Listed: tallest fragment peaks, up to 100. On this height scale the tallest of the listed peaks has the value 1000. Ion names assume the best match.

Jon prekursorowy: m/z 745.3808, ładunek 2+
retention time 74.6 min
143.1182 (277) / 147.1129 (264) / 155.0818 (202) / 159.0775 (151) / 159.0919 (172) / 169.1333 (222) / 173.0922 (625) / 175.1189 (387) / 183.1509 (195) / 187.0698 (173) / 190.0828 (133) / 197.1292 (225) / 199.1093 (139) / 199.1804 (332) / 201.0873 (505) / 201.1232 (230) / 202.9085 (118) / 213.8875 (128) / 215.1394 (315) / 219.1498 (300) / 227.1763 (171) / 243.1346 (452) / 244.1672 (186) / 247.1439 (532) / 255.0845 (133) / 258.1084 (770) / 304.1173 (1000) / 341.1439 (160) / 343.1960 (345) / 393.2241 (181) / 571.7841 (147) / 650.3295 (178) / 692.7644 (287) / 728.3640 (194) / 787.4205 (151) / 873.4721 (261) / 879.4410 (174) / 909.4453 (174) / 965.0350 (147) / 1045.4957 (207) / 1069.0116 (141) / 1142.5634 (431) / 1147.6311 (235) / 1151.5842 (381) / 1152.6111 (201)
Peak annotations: y1 = 175.1189, y7 = 787.4205, y9 = 1045.4957, y10 = 1142.5634, y10²⁺ = 571.7841, b2 = 247.1439, a2 = 219.1498
Top candidate: VFTPEELEAEIGR, 0.90
Mods: none
Error: +0.7 ppm
Intensity explained: 17%
Cleavages seen: 5 of 12
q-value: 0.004
Protein match: Heat shock 70 kDa protein 13 (HSPA13, Q2TBX4)
Residues whose order the peaks leave open: V1-F2, L7-G12

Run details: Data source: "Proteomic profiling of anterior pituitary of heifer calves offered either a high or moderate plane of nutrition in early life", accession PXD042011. The sample was obtained from Bos taurus. Experimental condition: material: anterior pituitary; treatment: high plane of nutrition; time: 21 weeks of age. Proteins were proteolysed with trypsin. For these measurements the instrument was Q Exactive HF and fragmentation was done by HCD.